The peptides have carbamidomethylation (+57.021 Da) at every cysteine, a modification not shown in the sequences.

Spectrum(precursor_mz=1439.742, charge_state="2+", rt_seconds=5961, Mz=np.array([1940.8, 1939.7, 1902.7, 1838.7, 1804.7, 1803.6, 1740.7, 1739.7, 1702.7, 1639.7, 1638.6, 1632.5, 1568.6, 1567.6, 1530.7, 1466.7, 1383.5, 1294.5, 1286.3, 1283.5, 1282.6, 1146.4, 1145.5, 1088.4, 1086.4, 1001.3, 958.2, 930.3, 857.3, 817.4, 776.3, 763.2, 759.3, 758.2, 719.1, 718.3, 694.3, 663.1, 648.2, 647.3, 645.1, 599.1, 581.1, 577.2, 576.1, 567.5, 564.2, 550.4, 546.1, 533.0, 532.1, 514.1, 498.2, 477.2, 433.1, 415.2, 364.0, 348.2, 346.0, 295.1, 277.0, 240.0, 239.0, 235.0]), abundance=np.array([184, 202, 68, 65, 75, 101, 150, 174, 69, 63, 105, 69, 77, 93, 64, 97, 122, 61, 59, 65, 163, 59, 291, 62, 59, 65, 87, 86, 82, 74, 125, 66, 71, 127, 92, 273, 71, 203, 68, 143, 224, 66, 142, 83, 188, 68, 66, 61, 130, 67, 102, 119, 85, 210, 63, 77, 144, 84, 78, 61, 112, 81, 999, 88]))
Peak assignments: b3 (348.2); b4 (477.2); b5-18 (546.1); b5 (564.2); y6 (576.1); y6 iso1 (577.2); b6-18 (645.1); y7 (647.3); y7 iso1 (648.2); b6 (663.1); y8 (718.3); y8 iso1 (719.1); b7-18 (758.2); b7-18 iso1 (759.3); b7 (776.3); y9 (817.4); b8-18 (857.3); y10 (930.3); b9-18 (958.2); y11 (1001.3); y12 (1088.4); y13 (1145.5); y13 iso1 (1146.4); y14 (1282.6); y14 iso1 (1283.5); y15 (1383.5); y16 (1530.7); y18 (1702.7); y19 (1803.6); y19 iso1 (1804.7); y20 (1902.7)
First choice: LSM[+15.9949]ESVLVTVTATM[+15.9949]THGSALVAAGTEAAK, confident, 99%
Modifications: oxidation on M3 and oxidation on M14 | Calculated monoisotopic mass: 2877.4464 Da | Bond coverage: 19 of 28 | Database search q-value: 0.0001 | Protein: Uncharacterized protein ORF123 (ORF123, F1D1E6) | Position in protein: 18-46 | Measured neutral mass: 2877.469 Da | Stretches of unproven order: L1-M3, V8-T9, A12-T13, G24-K29

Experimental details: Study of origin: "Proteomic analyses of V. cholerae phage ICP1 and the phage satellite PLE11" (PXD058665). Species in the dataset: Vibrio cholerae O1 biovar El Tor str. N16961 and Vibrio phage ICP1_2006_E. Sample conditions: strain: ICP1_2006_Dha_E deltaCRISPR deltacas2-3; material: purified ICP1 virions; genotype: PLE-negative host; treatment: infection with ICP1_2006_Dha_E deltaCRISPR deltacas2-3 at MOI 2.5. Proteolysis was carried out with trypsin. How were the spectra acquired? On Orbitrap Fusion Lumos, using HCD. Expect fragment mass errors of up to 0.5 m/z.